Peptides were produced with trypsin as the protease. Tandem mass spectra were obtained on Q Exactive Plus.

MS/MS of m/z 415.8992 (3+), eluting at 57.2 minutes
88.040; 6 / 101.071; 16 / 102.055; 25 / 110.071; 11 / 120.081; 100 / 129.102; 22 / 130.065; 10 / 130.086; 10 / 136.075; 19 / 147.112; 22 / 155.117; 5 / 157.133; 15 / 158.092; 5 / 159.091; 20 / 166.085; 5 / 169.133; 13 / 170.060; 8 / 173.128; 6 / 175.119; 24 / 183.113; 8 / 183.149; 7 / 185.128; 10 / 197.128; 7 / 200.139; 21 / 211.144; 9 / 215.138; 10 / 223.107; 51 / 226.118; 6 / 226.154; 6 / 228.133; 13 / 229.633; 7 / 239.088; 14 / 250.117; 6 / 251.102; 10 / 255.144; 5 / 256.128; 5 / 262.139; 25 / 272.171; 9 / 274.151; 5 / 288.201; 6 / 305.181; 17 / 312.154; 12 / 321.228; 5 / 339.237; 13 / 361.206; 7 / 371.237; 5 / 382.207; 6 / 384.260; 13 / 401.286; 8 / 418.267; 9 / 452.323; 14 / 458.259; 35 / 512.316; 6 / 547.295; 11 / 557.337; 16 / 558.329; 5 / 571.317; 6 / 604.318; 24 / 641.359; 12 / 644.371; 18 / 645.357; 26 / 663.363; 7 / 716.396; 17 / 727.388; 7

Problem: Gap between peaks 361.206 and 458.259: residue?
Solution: They sit 97.053 apart, and that matches proline (P) (residue mass 97.053).

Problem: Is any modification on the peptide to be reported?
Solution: None to report.

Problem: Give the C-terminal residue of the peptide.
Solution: That is lysine (K).

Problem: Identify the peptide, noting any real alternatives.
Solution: KAAIQEFPVDK 0.99

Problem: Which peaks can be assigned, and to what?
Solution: 88.040 -> D immonium | 101.071 -> Q immonium | 102.055 -> E immonium | 120.081 -> F immonium | 129.102 -> y1-H2O | 130.086 -> y1-NH3 | 147.112 -> y1 | 183.113 -> b2-NH3 | 200.139 -> b2 | 229.633 -> y4++ | 262.139 -> y2 | 312.154 -> internal PVD | 361.206 -> y3 | 384.260 -> b4 | 458.259 -> y4 | 512.316 -> b5 | 641.359 -> b6

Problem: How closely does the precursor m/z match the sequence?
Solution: The m/z should be 415.8994 in theory, so the error is -0.6 ppm.

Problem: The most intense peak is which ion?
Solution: Peak at m/z 120.081, assigned F immonium: the immonium ion of phenylalanine.

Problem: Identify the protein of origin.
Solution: Protein Shroom4 (Shroom4, Q1W617), residues 952 to 962.

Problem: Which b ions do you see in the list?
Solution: b2, b4, b5 and b6.